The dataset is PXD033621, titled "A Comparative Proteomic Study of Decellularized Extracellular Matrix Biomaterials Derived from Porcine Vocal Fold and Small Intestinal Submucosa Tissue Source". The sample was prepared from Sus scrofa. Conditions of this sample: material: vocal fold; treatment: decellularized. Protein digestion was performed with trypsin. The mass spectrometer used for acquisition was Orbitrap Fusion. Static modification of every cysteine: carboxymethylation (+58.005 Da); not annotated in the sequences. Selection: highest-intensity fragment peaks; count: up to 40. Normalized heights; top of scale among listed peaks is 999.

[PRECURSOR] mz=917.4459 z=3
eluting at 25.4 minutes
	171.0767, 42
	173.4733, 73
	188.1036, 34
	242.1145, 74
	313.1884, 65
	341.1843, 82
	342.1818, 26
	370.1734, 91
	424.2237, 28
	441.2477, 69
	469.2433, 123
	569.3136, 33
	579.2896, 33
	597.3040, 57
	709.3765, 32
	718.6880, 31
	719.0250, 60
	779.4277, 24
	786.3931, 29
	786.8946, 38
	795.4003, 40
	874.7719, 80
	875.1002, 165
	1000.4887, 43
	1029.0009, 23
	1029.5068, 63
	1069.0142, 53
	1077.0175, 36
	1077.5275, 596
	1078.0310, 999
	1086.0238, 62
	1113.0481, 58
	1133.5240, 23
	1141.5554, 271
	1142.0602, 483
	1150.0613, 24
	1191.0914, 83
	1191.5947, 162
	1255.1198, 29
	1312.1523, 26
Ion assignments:
779.4277: y9
709.3765: y16^2
795.4003: y18^2 +GD
1000.4887: y23^2
1029.0009: y24^2 +G
1077.5275: y25^2 +P
1113.0481: y26^2 +A
1141.5554: y27^2 +G
1191.0914: y28^2 +V
1255.1198: y30^2 +GA
874.7719: y31^3 +P(+15.99)
242.1145: b3 +GAP(+15.99)
370.1734: b5 +GA
469.2433: b6 +V
597.3040: b8 +GA
786.3931: y18-18^2
786.8946: y18-17^2
1069.0142: y25-17^2
579.2896: b8-18
1029.5068: b14-18
441.2477: a6
171.0767: P(+15.99)G internal
341.1843: P(+15.99)GAV internal
875.1002: y31^3 M+1
1078.0310: y25^2 M+1
1142.0602: y27^2 M+1
1191.5947: y28^2 M+1
Peptide candidates:
#1 GAP(+15.99)GAVGAPGPAGANGDRGEAGPAGPAGPAGPR: low, 40%